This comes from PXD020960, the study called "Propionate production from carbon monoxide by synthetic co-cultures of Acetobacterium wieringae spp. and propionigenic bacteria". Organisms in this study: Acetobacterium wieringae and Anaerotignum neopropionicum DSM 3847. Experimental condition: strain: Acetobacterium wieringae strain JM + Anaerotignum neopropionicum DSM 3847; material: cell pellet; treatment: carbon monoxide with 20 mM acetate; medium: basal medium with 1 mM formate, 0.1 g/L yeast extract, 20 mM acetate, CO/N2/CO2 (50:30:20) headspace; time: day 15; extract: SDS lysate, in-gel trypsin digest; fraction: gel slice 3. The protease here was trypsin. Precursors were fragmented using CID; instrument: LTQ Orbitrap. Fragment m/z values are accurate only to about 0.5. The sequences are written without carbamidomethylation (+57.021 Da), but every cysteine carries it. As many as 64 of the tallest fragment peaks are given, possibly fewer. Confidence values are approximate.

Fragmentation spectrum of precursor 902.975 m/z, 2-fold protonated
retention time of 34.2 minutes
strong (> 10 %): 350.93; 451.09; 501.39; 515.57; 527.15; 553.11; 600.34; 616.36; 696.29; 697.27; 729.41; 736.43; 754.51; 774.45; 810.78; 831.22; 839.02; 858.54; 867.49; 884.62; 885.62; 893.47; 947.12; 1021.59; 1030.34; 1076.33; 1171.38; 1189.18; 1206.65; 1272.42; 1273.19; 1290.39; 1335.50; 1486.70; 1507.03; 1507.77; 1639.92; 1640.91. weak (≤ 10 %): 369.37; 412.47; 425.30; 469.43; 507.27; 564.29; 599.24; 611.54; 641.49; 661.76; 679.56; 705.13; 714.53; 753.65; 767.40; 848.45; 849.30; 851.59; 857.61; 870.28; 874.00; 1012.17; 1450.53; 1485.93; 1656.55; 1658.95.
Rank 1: AILGDENAYELTPVTAK
Posterior probability: 0.99
Competing matches: nothing close
Mods: none
Elemental formula: C80H129N19O28
Theoretical neutral mass: 1803.9254 Da
Matched intensity: 49%
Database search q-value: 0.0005
Assigned peaks: 515.57 y5+; 616.36 y6+ +T; 729.41 y7+ +L; 858.54 y8+ +E; 1021.59 y9+ +Y; 1206.65 y11+ +NA; 1335.50 y12+ +E; 1450.53 y13+ +D; 1507.77 y14+ +G; 754.51 y14++; 810.78 y15++ +L; 867.49 y16++ +I; 599.24 b6+; 1076.33 b10+; 1290.39 b12+ +LT; 1486.70 b14+ +PV; 1658.95 b16+ +TA; 696.29 b7-NH3+; 767.40 b8-NH3+; 1171.38 b11-H2O+; 1640.91 b16-H2O+